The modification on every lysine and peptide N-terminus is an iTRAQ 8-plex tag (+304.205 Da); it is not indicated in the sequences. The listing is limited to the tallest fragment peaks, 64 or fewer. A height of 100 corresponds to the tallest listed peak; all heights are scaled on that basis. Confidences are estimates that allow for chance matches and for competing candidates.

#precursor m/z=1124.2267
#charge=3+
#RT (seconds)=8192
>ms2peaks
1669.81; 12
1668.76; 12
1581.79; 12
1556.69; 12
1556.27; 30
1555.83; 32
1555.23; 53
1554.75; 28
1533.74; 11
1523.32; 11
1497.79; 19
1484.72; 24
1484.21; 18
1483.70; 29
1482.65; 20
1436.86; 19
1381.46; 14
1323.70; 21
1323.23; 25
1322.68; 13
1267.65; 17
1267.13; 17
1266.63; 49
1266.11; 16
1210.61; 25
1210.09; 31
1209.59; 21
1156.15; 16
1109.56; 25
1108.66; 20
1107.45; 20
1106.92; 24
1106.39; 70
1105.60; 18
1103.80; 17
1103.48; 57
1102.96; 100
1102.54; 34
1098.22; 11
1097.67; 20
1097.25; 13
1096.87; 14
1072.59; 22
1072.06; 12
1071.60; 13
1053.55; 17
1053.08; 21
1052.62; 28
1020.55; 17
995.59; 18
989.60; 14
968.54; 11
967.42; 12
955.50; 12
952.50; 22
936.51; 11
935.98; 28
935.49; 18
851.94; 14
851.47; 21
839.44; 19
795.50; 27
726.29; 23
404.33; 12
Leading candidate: VLYDAEISQIHQSVTDTNVILSM[Oxidation]DN[Deamidated]SR picked at isotope +1 [very likely, 85%]
Molecular formula: C136[13C]7H233N38[15N]O52S
Calculated monoisotopic mass: 3368.6713 Da
Bonds covered: 14 of 26
Species: Homo sapiens
Assigned peaks:
y6: 726.29
y7: 839.44
y8: 952.50
y11: 1266.63
y13: 1482.65
y14: 1581.79
y15: 1668.76
y17²⁺: 967.42
y26²⁺: 1483.70
y26³⁺: 989.60
b1: 404.33
b4: 795.50
b6: 995.59
b9: 1323.70
b10: 1436.86
b12²⁺: 851.47
b16²⁺: 1052.62
b17²⁺: 1102.96
b19²⁺: 1210.09
b20²⁺: 1266.11
b21²⁺: 1322.68
b25²⁺: 1555.23
b11-H2O: 1555.83
b14-H2O²⁺ or y8-NH3: 935.49
y15 iso1: 1669.81

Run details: The biological material was derived from Homo sapiens. Conditions of this sample: material: brain frontal lobe extract; clinical group: non-dementia postmortem; extract: streptavidin affinity capture eluate with biotinylated somatostatin peptide baits; mixed baits: SST28, SST14, SST14Δ7–10 control. The digest was prepared with trypsin. MS2 spectra: CID, acquired on Orbitrap Fusion ETD. The fragment scans are low resolution (about ±0.5 m/z).